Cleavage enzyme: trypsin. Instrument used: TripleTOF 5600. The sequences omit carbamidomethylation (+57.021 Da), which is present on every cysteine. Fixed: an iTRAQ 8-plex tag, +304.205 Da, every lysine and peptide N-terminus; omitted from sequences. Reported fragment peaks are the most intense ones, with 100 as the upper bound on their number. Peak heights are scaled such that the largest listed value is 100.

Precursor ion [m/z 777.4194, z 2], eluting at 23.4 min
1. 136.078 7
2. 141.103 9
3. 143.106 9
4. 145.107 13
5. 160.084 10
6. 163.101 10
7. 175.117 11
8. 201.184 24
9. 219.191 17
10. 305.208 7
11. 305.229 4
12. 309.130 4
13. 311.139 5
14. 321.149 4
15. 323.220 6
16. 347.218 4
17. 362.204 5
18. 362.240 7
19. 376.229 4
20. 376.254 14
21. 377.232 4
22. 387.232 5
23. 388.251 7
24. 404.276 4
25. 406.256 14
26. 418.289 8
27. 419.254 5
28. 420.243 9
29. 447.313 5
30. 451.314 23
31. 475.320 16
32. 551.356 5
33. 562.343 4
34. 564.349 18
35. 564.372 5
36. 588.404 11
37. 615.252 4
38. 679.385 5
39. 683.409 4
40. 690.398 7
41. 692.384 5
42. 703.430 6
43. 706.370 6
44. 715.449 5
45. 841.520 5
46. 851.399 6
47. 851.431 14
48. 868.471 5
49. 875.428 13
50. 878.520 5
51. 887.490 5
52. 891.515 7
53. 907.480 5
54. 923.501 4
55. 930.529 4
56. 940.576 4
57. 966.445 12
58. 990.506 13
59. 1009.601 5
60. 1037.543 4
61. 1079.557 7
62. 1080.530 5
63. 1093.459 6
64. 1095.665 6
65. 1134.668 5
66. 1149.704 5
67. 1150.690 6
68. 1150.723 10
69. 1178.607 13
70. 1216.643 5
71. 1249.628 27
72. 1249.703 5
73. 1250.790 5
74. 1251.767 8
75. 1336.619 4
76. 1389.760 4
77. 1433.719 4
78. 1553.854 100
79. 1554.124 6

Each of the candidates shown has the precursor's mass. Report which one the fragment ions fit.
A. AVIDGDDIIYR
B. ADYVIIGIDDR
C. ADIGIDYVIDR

A - AVIDGDDIIYR. Count of matched b and y ions: 12 for A, 4 for B and 3 for C.

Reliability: 99%
Annotation:
175.12 y1
564.35 y4
679.39 y5
851.43 y7
966.45 y8
1079.56 y9
1178.61 y10
376.25 b1
475.32 b2
588.40 b3
703.43 b4
990.51 b7
1553.85 precursor
136.08 Y immonium